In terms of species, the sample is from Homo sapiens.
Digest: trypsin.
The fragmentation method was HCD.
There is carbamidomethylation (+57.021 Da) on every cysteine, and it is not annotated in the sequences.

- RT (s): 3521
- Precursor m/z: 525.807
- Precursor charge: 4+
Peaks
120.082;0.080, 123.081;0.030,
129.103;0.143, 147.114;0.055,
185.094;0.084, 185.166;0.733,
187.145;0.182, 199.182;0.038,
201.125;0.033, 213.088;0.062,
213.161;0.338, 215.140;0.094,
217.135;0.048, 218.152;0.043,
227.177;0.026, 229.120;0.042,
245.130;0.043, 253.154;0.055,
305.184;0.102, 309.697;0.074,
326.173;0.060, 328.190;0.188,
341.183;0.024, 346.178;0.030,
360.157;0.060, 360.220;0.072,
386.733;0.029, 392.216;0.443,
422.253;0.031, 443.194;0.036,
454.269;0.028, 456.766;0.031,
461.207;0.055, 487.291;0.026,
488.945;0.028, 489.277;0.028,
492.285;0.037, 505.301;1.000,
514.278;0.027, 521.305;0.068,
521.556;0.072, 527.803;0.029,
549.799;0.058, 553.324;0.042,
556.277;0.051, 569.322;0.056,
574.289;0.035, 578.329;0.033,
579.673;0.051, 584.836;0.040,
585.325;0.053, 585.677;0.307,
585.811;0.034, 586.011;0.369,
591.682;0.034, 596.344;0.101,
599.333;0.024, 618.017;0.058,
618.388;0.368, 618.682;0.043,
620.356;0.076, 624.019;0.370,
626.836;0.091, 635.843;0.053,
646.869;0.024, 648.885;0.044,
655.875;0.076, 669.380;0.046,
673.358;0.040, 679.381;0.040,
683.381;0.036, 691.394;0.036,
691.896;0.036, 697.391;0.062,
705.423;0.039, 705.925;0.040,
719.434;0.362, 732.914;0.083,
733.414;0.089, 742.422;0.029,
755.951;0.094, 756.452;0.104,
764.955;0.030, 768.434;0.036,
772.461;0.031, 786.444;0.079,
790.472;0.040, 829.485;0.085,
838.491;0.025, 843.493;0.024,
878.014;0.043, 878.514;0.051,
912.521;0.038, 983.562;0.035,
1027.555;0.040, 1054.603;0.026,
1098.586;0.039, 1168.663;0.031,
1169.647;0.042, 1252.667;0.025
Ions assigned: y1 +K = 147.114; y2 +A = 218.152; y3 +S = 305.184; y4 +S = 392.216; y5 +I = 505.301; y5++ = 253.154; y6 +I = 618.388; y6++ = 309.697; y7 +T = 719.434; y7++ = 360.220; y8 +A = 790.472; y15++ = 764.955; y16++ +F = 838.491; y17+++ +P = 591.682; b2 +VI = 213.161; b3 +D = 328.190; b6 +PFT = 673.358; b7 +I = 786.444; b11++ = 620.356; b12++ +A = 655.875; b13++ +A = 691.394; y1-H2O = 129.103; y2-NH3 = 201.125; y5-H2O = 487.291; y8-H2O = 772.461; y8-H2O++ = 386.733; y9-H2O = 843.493; y9-H2O++ = 422.253; y12-H2O = 1168.663; y12-NH3 = 1169.647; y12-H2O++ = 584.836; y12-NH3++ = 585.325; y13-H2O++ = 648.885; y14-H2O++ = 705.423; y14-NH3++ = 705.925; y15-H2O++ = 755.951; y16-H2O++ = 829.485; y17-H2O++ = 878.014; b7-H2O = 768.434; b12-H2O++ = 646.869; b14-H2O++ = 732.914; a2 = 185.166; p-H2O++++ = 521.305; p-NH3++++ = 521.556; internal DP-CO = 185.094; internal TI-CO = 187.145; internal II-CO = 199.182; internal DP = 213.088; internal TI = 215.140; internal PF-CO = 217.135; internal II = 227.177; internal ID = 229.120; internal PF = 245.130; internal IDP = 326.173; internal PFT = 346.178; internal DPF = 360.157; internal KPLD = 454.269; internal DPFT = 461.207; imm F = 120.082; b13++ iso1 = 691.896; b14-H2O++ iso1 = 733.414; y15-H2O++ iso1 = 756.452; y17-H2O++ iso1 = 878.514
Best hit: VIDPFTIKPLDAATIISSAK
Probability: 99%
PTMs: none; Share of listed intensity explained: 73%; Cleavages seen: 15 of 19; Organism: Homo sapiens; Order taken from the database: V1-I2, K8-D11